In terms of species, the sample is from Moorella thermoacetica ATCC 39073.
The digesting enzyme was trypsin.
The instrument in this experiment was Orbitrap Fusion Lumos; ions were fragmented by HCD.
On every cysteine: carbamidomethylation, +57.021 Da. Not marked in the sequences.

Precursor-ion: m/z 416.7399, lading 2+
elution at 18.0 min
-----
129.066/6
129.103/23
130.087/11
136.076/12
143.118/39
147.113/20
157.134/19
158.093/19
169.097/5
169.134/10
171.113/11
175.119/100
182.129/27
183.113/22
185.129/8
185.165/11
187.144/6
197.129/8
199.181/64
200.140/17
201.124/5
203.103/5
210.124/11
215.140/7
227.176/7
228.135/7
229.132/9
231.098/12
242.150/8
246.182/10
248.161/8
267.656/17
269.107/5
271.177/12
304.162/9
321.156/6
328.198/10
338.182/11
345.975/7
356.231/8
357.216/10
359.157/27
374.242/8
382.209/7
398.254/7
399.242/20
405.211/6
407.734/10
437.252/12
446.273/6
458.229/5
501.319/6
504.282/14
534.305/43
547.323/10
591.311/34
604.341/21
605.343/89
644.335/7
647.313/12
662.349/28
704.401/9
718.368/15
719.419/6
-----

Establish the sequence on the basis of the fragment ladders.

The precursor at m/z 416.7399 with charge 2+ has a neutral mass of 831.465 Da.

y ladder (C-terminus first), start = water + proton (19.018):
y1 175.119: +156.101 = R
y2 338.182: +163.063 = Y
y3 437.252: +99.070 = V
y4 534.305: +97.053 = P
y5 605.343: +71.038 = A
From the last y ion up to MH+: 227.13 = tentatively A + R, or L/I + N, or Q + V, order unknown

That gives (227.13 Da)APVYR; these steps do not settle the rest.

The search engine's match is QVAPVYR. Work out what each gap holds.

Gap 227.13 -> QV (227.127)
Peptide mass: 831.460 Da (calculated).

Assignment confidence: 99%
Peak labels:
ion	m/z
immonium Y	136.08
y1-NH3	158.09
y1	175.12
a2	200.14
b2-H2O	210.12
b2	228.14
y4++	267.66
a3	271.18
y2-NH3	321.16
y2	338.18
prec-H2O++	407.73
y3	437.25
y4	534.31
y5	605.34
Likely interfering peptide: GAISVTER/2 at m/z 416.73, with b2 129.07, b3 242.15, y2 304.16, y3 405.21, y4 504.28, y5 591.31